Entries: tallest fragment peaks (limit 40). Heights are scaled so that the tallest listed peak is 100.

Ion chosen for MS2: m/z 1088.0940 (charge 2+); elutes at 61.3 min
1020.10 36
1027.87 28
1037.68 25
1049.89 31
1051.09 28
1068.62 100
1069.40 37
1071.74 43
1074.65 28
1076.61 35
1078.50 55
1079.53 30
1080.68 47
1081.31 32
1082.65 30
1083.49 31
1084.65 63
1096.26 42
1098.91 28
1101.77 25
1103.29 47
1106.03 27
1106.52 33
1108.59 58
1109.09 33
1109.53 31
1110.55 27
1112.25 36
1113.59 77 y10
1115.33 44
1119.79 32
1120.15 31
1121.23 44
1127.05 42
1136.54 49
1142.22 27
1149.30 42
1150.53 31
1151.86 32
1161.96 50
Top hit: NDIVYEIGTGLGVLTPLLC[Carbamidomethyl]K
Est. probability: 60%
Measured neutral mass: 2174.173 Da

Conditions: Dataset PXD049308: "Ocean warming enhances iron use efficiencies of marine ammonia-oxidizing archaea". The sample was prepared from Nitrosopumilus maritimus SCM1. The sample: strain: SCM1; material: whole cells; medium: trace metal clean medium with 1 mM ammonia. The digesting enzyme was trypsin. The measurements were made on Orbitrap Fusion. The fragment scans are low resolution (about ±0.5 m/z).